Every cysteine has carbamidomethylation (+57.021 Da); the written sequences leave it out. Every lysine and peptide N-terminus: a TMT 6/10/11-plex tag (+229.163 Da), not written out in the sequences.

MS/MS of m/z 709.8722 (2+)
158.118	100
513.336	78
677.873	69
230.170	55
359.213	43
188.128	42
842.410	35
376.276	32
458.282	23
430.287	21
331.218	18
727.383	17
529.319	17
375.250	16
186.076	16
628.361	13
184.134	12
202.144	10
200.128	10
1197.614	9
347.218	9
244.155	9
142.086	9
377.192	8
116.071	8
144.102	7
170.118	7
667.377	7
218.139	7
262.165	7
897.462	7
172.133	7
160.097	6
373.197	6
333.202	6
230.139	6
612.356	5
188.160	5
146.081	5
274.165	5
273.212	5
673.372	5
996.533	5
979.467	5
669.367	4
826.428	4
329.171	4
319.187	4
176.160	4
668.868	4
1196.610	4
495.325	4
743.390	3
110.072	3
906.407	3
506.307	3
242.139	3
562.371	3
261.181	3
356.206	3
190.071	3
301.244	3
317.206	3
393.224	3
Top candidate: EVAM(ox)DDHK, very strong, 99%
Monoisotopic mass: 1417.7277 Da
Mass error: +1.5 ppm
Explained intensity: 53%
Backbone bonds with an ion: 7 of 7
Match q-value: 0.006
Source protein: Sodium/potassium-transporting ATPase subunit alpha-2 (Atp1a2, Q6PIE5)
Position in protein: 36-43
Stretches of unproven order: none
Fragment annotation:
158.118	100 (unknown)
513.336	78 (y2+)
677.873	69 (p-CH4SO++)
230.170	55 (cleaved tag)
359.213	43 (b1+)
188.128	42 (unknown)
842.410	35 (b6-CH4SO+)
376.276	32 (y1+)
458.282	23 (b2+)
430.287	21 (a2+)
331.218	18 (a1+)
727.383	17 (b5-CH4SO+)
529.319	17 (b3+)
375.250	16 (unknown)
186.076	16 (unknown)
628.361	13 (y3+)
184.134	12 (unknown)
202.144	10 (unknown)
200.128	10 (unknown)
1197.614	9 (unknown)
347.218	9 (unknown)
244.155	9 (unknown)
142.086	9 (unknown)
377.192	8 (unknown)
116.071	8 (unknown)
144.102	7 (unknown)
170.118	7 (unknown)
667.377	7 (unknown)
218.139	7 (unknown)
262.165	7 (unknown)
897.462	7 (y6-CH4SO+)
172.133	7 (unknown)
160.097	6 (unknown)
373.197	6 (unknown)
333.202	6 (unknown)
230.139	6 (unknown)
612.356	5 (b4-CH4SO+)
188.160	5 (unknown)
146.081	5 (unknown)
274.165	5 (unknown)
273.212	5 (unknown)
673.372	5 (unknown)
996.533	5 (y7-CH4SO+)
979.467	5 (b7-CH4SO+)
669.367	4 (unknown)
826.428	4 (y5-CH4SO+)
329.171	4 (unknown)
319.187	4 (unknown)
176.160	4 (unknown)
668.868	4 (unknown)
1196.610	4 (unknown)
495.325	4 (y2-H2O+)
743.390	3 (y4+)
110.072	3 (Imm-H)
906.407	3 (b6+)
506.307	3 (unknown)
242.139	3 (unknown)
562.371	3 (unknown)
261.181	3 (unknown)
356.206	3 (unknown)
190.071	3 (unknown)
301.244	3 (unknown)
317.206	3 (unknown)
393.224	3 (unknown)

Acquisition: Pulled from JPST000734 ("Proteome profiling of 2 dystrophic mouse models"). Derived from Mus musculus. The peptides come from proteins digested with trypsin. MS/MS on Q Exactive, fragmentation by HCD.